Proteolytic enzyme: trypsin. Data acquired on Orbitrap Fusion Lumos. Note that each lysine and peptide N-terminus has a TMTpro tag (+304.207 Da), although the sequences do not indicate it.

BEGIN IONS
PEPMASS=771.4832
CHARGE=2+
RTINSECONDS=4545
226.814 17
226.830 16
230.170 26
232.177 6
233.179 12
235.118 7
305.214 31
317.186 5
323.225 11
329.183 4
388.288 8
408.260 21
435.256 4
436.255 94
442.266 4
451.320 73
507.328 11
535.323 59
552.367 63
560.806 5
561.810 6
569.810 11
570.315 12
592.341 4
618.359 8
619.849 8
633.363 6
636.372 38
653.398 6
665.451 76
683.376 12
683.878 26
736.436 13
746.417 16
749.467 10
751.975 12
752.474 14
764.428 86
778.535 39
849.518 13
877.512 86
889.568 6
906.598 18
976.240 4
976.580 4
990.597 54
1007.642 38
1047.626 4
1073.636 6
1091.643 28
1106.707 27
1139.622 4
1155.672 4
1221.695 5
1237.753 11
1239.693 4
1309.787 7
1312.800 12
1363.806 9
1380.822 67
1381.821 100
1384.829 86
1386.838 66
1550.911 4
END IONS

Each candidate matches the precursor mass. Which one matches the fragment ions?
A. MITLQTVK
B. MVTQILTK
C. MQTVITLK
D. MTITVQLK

The peptide is MVTQILTK (B). Matched b and y ion counts: 4 for A, 14 for B, 8 for C and 4 for D.

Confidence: very high, 99%
Identified fragments:
  305.214 intact tag
  329.183 VTQ internal
  408.260 a1+
  436.255 b1+
  442.266 VTQI internal
  451.320 y1+
  507.328 a2+
  535.323 b2+
  552.367 y2+
  618.359 b3-H2O+
  636.372 b3+
  665.451 y3+
  736.436 a4+
  746.417 b4-H2O+
  764.428 b4+
  778.535 y4+
  849.518 a5+
  877.512 b5+
  889.568 y5-NH3+
  906.598 y5+
  990.597 b6+
  1007.642 y6+
  1073.636 b7-H2O+
  1091.643 b7+
  1106.707 y7+